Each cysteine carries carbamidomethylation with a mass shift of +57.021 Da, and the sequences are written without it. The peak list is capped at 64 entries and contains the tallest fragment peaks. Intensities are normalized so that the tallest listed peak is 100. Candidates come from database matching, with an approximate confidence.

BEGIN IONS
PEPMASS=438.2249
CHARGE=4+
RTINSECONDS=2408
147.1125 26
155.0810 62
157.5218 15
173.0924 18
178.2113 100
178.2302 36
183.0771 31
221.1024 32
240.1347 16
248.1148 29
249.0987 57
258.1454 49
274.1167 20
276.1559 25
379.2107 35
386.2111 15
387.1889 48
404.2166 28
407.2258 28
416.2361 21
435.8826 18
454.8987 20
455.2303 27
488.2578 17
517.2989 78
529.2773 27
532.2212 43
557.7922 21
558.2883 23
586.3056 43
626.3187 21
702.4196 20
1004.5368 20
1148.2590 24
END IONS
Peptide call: EAIQHPADEK(+114.04)LQEK
Probability: 0.90
Other contenders: none
Mods: a diglycine remnant of ubiquitin on K10
Explained intensity: 36%
Bond coverage: 5 of 13
Annotation: 147.1125 -> y1 | 276.1559 -> y2 | 404.2166 -> y3 | 517.2989 -> y4 | 586.3056 -> y9²⁺ | 258.1454 -> y2-H2O | 386.2111 -> y3-H2O | 387.1889 -> y3-NH3 | 183.0771 -> b2-H2O | 173.0924 -> a2 | 379.2107 -> IQH internal

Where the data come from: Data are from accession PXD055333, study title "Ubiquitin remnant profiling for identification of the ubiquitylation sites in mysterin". The biological material was derived from Homo sapiens. The peptides result from digestion with trypsin. Data were collected with HCD fragmentation on Orbitrap Fusion Lumos.